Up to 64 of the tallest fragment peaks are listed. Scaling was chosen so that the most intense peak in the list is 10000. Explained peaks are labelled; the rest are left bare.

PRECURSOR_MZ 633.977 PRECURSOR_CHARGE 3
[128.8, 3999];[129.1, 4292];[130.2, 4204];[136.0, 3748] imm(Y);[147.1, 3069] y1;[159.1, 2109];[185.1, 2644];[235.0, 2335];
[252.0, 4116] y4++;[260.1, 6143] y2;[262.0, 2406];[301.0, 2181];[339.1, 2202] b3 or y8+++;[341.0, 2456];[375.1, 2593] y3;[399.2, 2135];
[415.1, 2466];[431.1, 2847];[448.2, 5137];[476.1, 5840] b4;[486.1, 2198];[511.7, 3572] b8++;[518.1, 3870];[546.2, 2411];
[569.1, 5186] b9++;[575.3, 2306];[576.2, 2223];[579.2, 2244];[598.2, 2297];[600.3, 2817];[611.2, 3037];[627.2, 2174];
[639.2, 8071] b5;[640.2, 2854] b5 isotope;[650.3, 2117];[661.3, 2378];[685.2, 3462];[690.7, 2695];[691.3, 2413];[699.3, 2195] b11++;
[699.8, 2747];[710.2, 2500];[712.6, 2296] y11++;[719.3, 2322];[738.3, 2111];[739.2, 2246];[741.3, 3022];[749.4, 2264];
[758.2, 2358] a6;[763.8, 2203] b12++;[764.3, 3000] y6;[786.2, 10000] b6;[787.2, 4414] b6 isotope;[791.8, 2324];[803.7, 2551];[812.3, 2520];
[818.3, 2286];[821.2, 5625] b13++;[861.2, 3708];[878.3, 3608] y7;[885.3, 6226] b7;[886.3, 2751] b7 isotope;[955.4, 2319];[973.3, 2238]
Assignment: (-17.03)-QLNHYFVHNFNQDLK
Confidence: high
Calculated mass: 1898.9064 Da
Share of listed intensity explained: 45%
Observed mass: 1898.909 Da

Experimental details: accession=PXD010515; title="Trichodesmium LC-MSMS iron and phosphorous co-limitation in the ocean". The origin of the sample is Trichodesmium erythraeum IMS101. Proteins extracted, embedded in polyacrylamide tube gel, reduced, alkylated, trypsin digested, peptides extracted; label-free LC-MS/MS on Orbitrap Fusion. The sample: strain: IMS101. Proteins were subjected to digestion with trypsin. MS used: Orbitrap Fusion. The fragment scans are low resolution (about ±0.5 m/z).